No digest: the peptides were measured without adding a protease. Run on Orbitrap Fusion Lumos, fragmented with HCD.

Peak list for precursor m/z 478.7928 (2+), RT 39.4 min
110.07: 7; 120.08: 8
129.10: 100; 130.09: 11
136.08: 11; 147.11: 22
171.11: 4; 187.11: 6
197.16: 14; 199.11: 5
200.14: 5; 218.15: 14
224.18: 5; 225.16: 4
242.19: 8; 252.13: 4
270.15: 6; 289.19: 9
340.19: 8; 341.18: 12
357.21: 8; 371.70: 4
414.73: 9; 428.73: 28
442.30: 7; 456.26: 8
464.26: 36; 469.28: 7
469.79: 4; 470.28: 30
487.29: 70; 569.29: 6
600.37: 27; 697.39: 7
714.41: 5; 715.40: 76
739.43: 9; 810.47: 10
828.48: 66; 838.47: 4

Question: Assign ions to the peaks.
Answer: 147.11: y(1) +K, 218.15: y(2) +A, 289.19: y(3) +A, 487.29: y(5) +PT, 600.37: y(6) +I, 715.40: y(7) +D, 828.48: y(8) +L, 242.19: b(2) +KL, 357.21: b(3) +D, 739.43: b(7), 810.47: b(8) +A, 129.10: y(1)-H2O, 130.09: y(1)-NH3, 200.14: y(2)-H2O, 187.11: y(4)-NH3++, 469.28: y(5)-H2O, 697.39: y(7)-H2O, 224.18: b(2)-H2O, 225.16: b(2)-NH3, 340.19: b(3)-NH3, 469.79: precursor-H2O++, 470.28: precursor-NH3++, 171.11: internal PT-CO, 199.11: internal PT, 252.13: internal PTA-H2O, 270.15: internal PTA, 341.18: internal PTAA

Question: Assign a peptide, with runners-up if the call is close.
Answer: KLDIPTAAK
Confidence: very strong, 99%